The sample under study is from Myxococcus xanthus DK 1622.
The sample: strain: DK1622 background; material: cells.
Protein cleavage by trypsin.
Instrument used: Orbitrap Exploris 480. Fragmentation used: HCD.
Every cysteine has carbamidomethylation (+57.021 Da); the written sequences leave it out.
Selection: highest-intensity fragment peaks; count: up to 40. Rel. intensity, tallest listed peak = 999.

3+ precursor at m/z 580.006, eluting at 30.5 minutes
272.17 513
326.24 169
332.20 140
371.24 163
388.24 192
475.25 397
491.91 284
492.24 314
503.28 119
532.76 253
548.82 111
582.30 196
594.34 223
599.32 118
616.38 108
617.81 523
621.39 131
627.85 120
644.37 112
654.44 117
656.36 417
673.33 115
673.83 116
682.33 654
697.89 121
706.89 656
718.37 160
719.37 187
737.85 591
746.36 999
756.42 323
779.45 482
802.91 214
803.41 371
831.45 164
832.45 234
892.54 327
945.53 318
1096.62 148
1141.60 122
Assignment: LLVTGGTGFLGTHLVPR
Confidence: 0.99
Mods: none; Share of listed intensity explained: 33%; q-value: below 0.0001; Source protein: NAD dependent epimerase/dehydratase family protein (MXAN_1527, Q1DC44); Location: 3-19; Species: Myxococcus xanthus; Observed mass: 1736.996 Da; Stretches of unproven order: G5-T7, G8-F9, G11-T12, P16-R17
Assignments: {"y14++": 706.89, "y2": 272.17, "y7": 779.45, "y13++": 656.36, "y8": 892.54, "y15++": 756.42, "b3": 326.24, "y3": 371.24, "y10": 1096.62, "y5": 621.39, "y14-H2O++": 697.89, "b13++": 627.85, "y10++": 548.82}